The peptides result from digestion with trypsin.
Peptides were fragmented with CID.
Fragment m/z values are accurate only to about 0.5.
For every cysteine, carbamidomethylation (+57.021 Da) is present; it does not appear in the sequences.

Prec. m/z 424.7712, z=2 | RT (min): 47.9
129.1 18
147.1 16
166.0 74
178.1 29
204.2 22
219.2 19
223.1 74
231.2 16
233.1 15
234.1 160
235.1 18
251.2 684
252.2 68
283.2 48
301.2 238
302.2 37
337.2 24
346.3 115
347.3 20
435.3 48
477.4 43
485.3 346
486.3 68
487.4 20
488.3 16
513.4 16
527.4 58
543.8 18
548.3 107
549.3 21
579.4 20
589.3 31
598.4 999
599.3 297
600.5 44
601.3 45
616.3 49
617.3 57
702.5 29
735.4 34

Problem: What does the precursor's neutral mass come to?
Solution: 847.528 Da = 2 × (m/z − 1.00728).

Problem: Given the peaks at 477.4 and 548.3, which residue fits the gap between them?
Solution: Measured gap 70.9 versus residue mass 71.0: a match to alanine (A).

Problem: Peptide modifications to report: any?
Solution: The answer is no.

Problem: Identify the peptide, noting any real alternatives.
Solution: IHLLAPGK
Reliability: confident
Alternatives: nothing close

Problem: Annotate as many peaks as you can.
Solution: 129.1 y1-H2O, 147.1 y1, 204.2 y2, 223.1 a2, 234.1 b2-NH3, 251.2 b2, 283.2 y3-H2O, 301.2 y3, 346.3 b3-H2O, 477.4 b4, 485.3 y5, 486.3 y5 isotope, 548.3 b5, 549.3 b5 isotope, 598.4 y6, 599.3 y6 isotope, 702.5 b7